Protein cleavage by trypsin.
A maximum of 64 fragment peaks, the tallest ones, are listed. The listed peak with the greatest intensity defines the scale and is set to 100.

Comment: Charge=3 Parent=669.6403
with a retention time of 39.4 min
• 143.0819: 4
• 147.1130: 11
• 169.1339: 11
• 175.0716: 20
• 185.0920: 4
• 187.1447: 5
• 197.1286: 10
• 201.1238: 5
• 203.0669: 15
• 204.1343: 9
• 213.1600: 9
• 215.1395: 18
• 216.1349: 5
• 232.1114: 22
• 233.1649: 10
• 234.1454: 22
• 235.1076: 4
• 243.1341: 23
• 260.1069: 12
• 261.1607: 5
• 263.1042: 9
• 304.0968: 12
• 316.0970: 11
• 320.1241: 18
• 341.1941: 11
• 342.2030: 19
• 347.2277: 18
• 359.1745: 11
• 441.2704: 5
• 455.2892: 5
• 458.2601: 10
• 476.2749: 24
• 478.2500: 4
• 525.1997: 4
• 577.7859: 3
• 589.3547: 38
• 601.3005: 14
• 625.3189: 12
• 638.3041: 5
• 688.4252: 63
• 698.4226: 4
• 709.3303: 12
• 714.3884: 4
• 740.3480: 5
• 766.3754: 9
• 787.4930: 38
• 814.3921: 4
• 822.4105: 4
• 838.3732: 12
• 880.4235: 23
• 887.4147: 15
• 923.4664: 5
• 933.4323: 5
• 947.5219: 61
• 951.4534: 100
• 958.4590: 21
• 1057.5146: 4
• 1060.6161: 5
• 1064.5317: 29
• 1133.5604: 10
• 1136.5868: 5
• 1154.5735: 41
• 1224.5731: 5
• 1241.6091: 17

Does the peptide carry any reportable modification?
Negative.

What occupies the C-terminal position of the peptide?
K (lysine).

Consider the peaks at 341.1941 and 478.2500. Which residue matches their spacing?
The residue mass of histidine (H) is 137.0589, which matches the gap of 137.0559.

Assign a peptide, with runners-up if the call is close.
DSMGDFLSPVAFDFHHGK - firm, 99%

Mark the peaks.
147.1130 y1, 204.1343 y2, 341.1941 y3, 478.2500 y4, 625.3189 y5, 740.3480 y6, 887.4147 y7, 958.4590 y8, 1057.5146 y9, 1154.5735 y10, 577.7859 y10^2+, 1241.6091 y11, 203.0669 b2, 1224.5731 y11-NH3, 316.0970 b3-H2O, 175.0716 a2, 304.0968 internal MGD, 320.1241 internal GDF

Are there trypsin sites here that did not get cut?
No missed sites.

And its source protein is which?
Superoxide dismutase [Fe] (sodB, P43312, Helicobacter pylori), residues 12 to 29.

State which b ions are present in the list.
b2.

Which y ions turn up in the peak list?
y1, y2, y3, y4, y5, y6, y7, y8, y9, y10 and y11.